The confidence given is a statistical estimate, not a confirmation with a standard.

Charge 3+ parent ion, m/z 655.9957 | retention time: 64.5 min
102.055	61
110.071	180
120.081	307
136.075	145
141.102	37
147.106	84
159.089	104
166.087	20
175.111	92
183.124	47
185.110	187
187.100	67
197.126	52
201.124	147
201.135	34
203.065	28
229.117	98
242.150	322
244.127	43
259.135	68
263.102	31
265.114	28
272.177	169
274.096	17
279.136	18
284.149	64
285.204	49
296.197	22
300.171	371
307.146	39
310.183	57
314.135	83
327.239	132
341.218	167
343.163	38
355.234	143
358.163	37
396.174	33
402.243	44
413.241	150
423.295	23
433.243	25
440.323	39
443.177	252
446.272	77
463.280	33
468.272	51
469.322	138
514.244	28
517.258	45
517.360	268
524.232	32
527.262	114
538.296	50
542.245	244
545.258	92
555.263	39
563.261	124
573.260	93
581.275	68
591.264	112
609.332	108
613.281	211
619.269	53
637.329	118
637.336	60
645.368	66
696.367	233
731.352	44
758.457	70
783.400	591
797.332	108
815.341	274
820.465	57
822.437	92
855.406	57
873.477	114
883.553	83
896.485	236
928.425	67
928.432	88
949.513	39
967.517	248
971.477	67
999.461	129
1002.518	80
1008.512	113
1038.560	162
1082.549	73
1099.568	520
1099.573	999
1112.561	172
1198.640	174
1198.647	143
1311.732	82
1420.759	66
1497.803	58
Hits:
  (+26)-SAEEVASDIAALSSYGTIR (0.85)
Precursor mass error: -1.9 ppm
Matched intensity: 29%
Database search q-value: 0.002
Order not shown by the fragments: S1-E3, S7-D8, G16-R19
Labelled peaks:
783.400: y7
815.341: b8
443.177: b4
967.517: y9
542.245: b5
896.485: y8
696.367: y6
613.281: b6
1038.560: y10
136.075: imm Y
999.461: b10
609.332: y5
797.332: b8-H2O
314.135: b3
446.272: y4
928.425: b9
102.055: imm E
949.513: y9-H2O
358.163: EEV internal
524.232: b5-H2O

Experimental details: The digestion used trypsin.